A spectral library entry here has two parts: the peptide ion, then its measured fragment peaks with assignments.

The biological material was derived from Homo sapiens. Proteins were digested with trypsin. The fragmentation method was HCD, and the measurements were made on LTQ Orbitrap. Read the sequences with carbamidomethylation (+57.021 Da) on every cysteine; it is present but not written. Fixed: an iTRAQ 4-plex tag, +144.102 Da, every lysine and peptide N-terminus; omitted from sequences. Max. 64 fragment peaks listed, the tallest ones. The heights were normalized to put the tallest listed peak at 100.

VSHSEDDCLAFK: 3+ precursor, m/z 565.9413
[101.087, 14]
[110.071, 9] [immonium H]
[120.081, 18] [immonium F]
[128.070, 8]
[136.076, 15]
[141.101, 10]
[142.086, 7]
[145.108, 42] [cleaved tag]
[155.081, 8]
[158.092, 12]
[167.092, 8]
[171.076, 7]
[175.119, 16]
[181.060, 7]
[220.639, 9]
[228.182, 7]
[269.148, 8] [b4-H2O 2+]
[278.152, 9] [b4 2+]
[291.215, 100] [y1]
[308.174, 15]
[342.674, 8] [b5 2+]
[345.224, 9]
[348.235, 22]
[362.250, 11]
[378.246, 6]
[388.266, 10]
[390.282, 11]
[391.182, 7] [b6-H2O 2+]
[400.187, 10] [b6 2+]
[402.246, 13]
[404.300, 8]
[416.298, 6]
[417.208, 13]
[419.274, 8]
[421.256, 8] [y2-NH3]
[422.258, 9]
[428.685, 7]
[435.267, 10]
[438.283, 61] [y2]
[444.290, 9]
[448.695, 11] [b7-H2O 2+]
[457.701, 37] [b7 2+]
[466.214, 8]
[468.266, 9] [b3]
[490.274, 7]
[496.250, 19]
[503.367, 6]
[504.293, 8]
[509.319, 64] [y3]
[522.299, 29]
[544.314, 20]
[557.291, 13]
[558.338, 21]
[610.292, 17]
[622.403, 12] [y4]
[644.334, 9]
[648.324, 9]
[649.343, 8]
[671.419, 12]
[707.383, 14]
[711.342, 32]
[824.427, 36]
[886.550, 8]
[987.490, 28]
Confidence in the match: 0.99

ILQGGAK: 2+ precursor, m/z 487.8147
[100.084, 4]
[101.088, 28]
[103.054, 8]
[110.071, 12]
[120.081, 8]
[130.065, 5]
[132.081, 12]
[136.076, 5]
[142.065, 4]
[145.109, 61] [cleaved tag]
[158.092, 5]
[159.091, 4]
[167.093, 12]
[170.060, 4]
[175.119, 12]
[228.182, 9]
[230.198, 8] [a1]
[231.097, 9]
[246.193, 6]
[258.193, 7] [b1]
[260.138, 4]
[274.188, 4] [y1-NH3]
[291.215, 81] [y1]
[301.199, 21]
[341.669, 5]
[348.236, 32]
[358.740, 36]
[359.203, 5]
[362.252, 20] [y2]
[370.257, 7]
[372.737, 12]
[374.253, 4]
[378.248, 10]
[388.269, 9]
[388.303, 4]
[390.284, 8]
[402.251, 15] [y3-NH3]
[402.730, 4]
[404.245, 6]
[419.273, 24] [y3]
[420.252, 6]
[421.735, 10]
[449.285, 8]
[455.770, 13]
[471.340, 5] [a3]
[476.294, 100] [y4]
[479.303, 13] [precursor-NH3 2+]
[499.336, 13] [b3]
[531.290, 7]
[534.314, 6]
[545.268, 4]
[548.347, 9]
[572.370, 5]
[586.342, 14]
[587.326, 43] [y5-NH3]
[600.367, 4]
[604.353, 17] [y5]
[623.345, 8]
[646.352, 5]
[682.400, 8]
[716.474, 8]
[717.436, 58] [y6]
[744.468, 14]
[830.522, 23]
Confidence in the match: 0.99